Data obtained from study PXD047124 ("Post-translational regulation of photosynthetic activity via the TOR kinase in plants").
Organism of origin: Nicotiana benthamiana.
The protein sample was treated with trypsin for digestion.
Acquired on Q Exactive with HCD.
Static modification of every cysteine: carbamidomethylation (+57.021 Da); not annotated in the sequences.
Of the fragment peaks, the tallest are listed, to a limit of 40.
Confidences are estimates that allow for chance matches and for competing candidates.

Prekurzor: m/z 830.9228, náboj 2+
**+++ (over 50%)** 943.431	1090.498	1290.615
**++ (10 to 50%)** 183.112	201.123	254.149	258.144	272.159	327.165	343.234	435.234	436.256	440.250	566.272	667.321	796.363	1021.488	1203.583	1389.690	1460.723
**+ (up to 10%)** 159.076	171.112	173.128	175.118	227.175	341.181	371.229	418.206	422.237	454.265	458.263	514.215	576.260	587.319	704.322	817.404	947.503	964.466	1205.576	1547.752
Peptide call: ISAVSIFFETMPYR
Confidence in the match: very high
Mods: none; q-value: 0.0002; Measured neutral mass: 1659.831 Da; Residues the ladder does not order: P12-Y13
Identified fragments:
y1 +R 175.118
y3 +PY 435.234
y4 +M 566.272
y5 +T 667.321
y6 +E 796.363
y7 +F 943.431
y8 +F 1090.498
y9 +I 1203.583
y10 +S 1290.615
y11 +V 1389.690
y12 +A 1460.723
y13 +S 1547.752
b2 +IS 201.123
b3 +A 272.159
b4 +V 371.229
b5 +S 458.263
y3-NH3 418.206
b2-H2O 183.112
b3-H2O 254.149
b5-H2O 440.250
a2 173.128
a4 343.234
internal SA 159.076
internal AV 171.112
internal SAV 258.144
Likely interfering peptide: LLTELLGTPTEADLGFLQNEDAK, 3+, precursor 830.10. Ions: b2 227.175, y5 576.260, y6 704.322, y7 817.404, y8 964.466, y9 1021.488